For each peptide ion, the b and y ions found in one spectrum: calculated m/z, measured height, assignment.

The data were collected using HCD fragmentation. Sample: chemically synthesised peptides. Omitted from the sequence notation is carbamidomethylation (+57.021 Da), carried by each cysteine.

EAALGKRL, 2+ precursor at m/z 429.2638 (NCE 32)
(201.087;170) (b2);(237.163;40) (y4 2+);(272.124;100) (b3);(288.203;50) (y2);(293.705;150) (y5 2+);(329.224;180) (y6 2+);(363.716;180) (b7 2+);(364.742;90) (y7 2+);(416.298;60) (y3);(473.319;1000) (y4);
(586.404;400) (y5);(657.441;420) (y6);(726.426;10) (b7);(728.478;70) (y7)

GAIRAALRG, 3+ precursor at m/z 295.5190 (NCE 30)
(129.066;90) (b2);(232.140;30) (y2);(322.204;310) (y6 2+);(345.224;80) (y3);(378.746;1000) (y7 2+);(398.251;20) (b4);(414.264;150) (y8 2+);(416.262;90) (y4);(469.288;10) (b5);(487.299;260) (y5)

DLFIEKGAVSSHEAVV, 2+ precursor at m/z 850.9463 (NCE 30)
(217.155;30) (y2);(229.118;250) (b2);(376.187;570) (b3);(489.271;130) (b4);(542.293;10) (y11 2+);(554.293;50) (y5);(618.313;70) (b5);(641.325;40) (y6);(642.833;210) (b12 2+);(663.357;40) (y13 2+);
(707.354;820) (b13 2+);(728.357;60) (y7);(736.891;40) (y14 2+);(742.873;1000) (b14 2+);(746.408;20) (b6);(792.407;340) (b15 2+);(793.433;20) (y15 2+);(803.430;40) (b7);(827.426;30) (y8);(874.467;50) (b8);
(898.463;20) (y9);(955.484;140) (y10);(973.535;60) (b9);(1060.567;30) (b10);(1083.579;90) (y11);(1147.599;50) (b11);(1212.622;80) (y12);(1284.658;20) (b12);(1325.706;30) (y13)

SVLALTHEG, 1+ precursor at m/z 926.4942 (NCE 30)
(187.108;120) (b2);(300.192;300) (b3);(342.141;1000) (y3);(371.229;370) (b4);(443.188;600) (y4);(556.273;200) (y5);(585.361;170) (b6);(627.310;170) (y6);(722.420;190) (b7);(740.394;80) (y7);
(851.462;340) (b8)

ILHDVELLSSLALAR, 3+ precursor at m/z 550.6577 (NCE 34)
(175.119;190) (y1);(227.175;40) (b2);(246.156;110) (y2);(272.184;20) (y5 2+);(354.190;40) (b6 2+);(359.240;300) (y3);(364.234;100) (b3);(410.732;60) (b7 2+);(430.277;950) (y4);(467.274;30) (b8 2+);
(479.261;140) (b4);(510.790;20) (b9 2+);(543.361;390) (y5);(578.330;150) (b5);(630.393;450) (y6);(707.372;780) (b6);(712.399;10) (y13 2+);(717.425;1000) (y7);(820.456;710) (b7);(830.509;100) (y8);
(933.540;110) (b8);(943.594;10) (y9);(1020.572;20) (b9);(1107.604;10) (b10)

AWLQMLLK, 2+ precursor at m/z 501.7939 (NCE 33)
(147.113;250) (y1);(258.124;690) (b2);(260.197;200) (y2);(373.281;150) (y3);(504.321;230) (y4);(632.380;290) (y5);(745.464;1000) (y6);(931.543;30) (y7)

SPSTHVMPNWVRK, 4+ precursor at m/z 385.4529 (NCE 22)
(147.113;48) (y1);(185.092;79) (b2);(255.619;48) (b5 2+);(272.124;16) (b3);(294.684;63) (y4 2+);(303.214;95) (y2);(305.153;32) (b6 2+);(370.673;16) (b7 2+);(389.547;143) (y9 3+);(400.232;428) (y6 2+);
(402.282;143) (y3);(423.229;48) (y10 3+);(452.240;889) (y11 3+);(465.753;190) (y7 2+);(476.221;16) (b9 2+);(484.591;1000) (y12 3+);(510.231;32) (b5);(515.287;95) (y8 2+);(583.816;111) (y9 2+);(588.362;95) (y4);
(609.299;16) (b6);(634.340;32) (y10 2+);(677.856;79) (y11 2+);(702.405;48) (y5);(740.340;48) (b7);(799.457;127) (y6)

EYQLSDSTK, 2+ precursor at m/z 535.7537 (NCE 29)
(147.113;80) (y1);(248.160;100) (y2);(293.113;60) (b2);(335.193;250) (y3);(389.701;40) (y7 2+);(421.172;70) (b3);(450.219;210) (y4);(471.232;50) (y8 2+);(537.251;1000) (y5);(650.336;900) (y6);
(778.394;320) (y7);(941.457;20) (y8)

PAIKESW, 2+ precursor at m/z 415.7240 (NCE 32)
(169.097;1000) (b2);(205.097;970) (y1);(282.181;270) (b3);(292.129;330) (y2);(313.679;120) (b6 2+);(410.276;110) (b4);(539.319;160) (b5);(549.267;830) (y4);(626.351;240) (b6);(662.351;550) (y5);
(733.388;710) (y6)

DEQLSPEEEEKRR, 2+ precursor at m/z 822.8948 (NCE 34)
(175.119;650) (y1);(245.077;540) (b2);(331.220;50) (y2);(373.135;830) (b3);(423.725;100) (y6 2+);(459.315;200) (y3);(486.219;170) (b4);(536.773;460) (y8 2+);(573.251;80) (b5);(580.289;290) (y9 2+);
(588.358;100) (y4);(636.831;240) (y10 2+);(700.860;260) (y11 2+);(717.400;90) (y5);(765.381;1000) (y12 2+);(846.443;100) (y6);(975.485;20) (y7);(1072.538;380) (y8);(1159.570;210) (y9);(1272.654;70) (y10);
(1470.671;80) (b12)

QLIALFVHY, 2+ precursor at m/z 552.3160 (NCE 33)
(182.081;80) (y1);(242.150;200) (b2);(319.140;1000) (y2);(355.234;90) (b3);(418.208;210) (y3);(426.271;20) (b4);(461.779;40) (b8 2+);(565.277;330) (y4);(678.361;290) (y5);(749.398;510) (y6);
(862.482;390) (y7);(975.566;30) (y8)